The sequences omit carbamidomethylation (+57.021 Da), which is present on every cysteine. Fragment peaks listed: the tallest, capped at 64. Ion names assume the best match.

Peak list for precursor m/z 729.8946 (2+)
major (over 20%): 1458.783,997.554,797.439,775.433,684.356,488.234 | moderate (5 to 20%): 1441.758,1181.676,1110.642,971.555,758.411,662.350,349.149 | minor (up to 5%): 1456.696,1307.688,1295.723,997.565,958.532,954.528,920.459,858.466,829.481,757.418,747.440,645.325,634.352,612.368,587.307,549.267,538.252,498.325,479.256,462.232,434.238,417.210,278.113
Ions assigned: 278.113 b2; 349.149 b3; 434.238 a4; 462.232 b4; 488.234 y4; 498.325 int(ALK[+72.0211]I); 538.252 int(PVPED); 587.307 y5; 634.352 a5; 645.325 b5-NH3; 662.350 b5; 684.356 y6; 747.440 a6; 757.418 b6-H2O; 758.411 b6-NH3; 775.433 b6; 797.439 y7; 954.528 b8-NH3; 971.555 b8; 997.554 y8; 1110.642 y9; 1181.676 y10; 1295.723 y11; 1458.783 precursor
Sequences that fit:
1. YNALK[+72.0211]IPVPEDK (90%)
Mods: lactylation on K5
Theoretical neutral mass: 1457.7766 Da
Precursor mass error: -1.3 ppm
Bonds covered: 8 of 11
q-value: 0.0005
From protein: ATP synthase peripheral stalk subunit d, mitochondrial (Atp5pd, Q9DCX2)
Protein's organism: Mus musculus
Order not fixed by the main ion series: P9-K12

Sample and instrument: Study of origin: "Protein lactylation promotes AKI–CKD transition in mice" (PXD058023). The sample was obtained from Mus musculus. Conditions of this sample: material: kidney. The sample was digested using trypsin. Mass spectrometer used: timsTOF Pro. Fragment m/z values are singly charged equivalents where a charge could be assigned, and as recorded otherwise.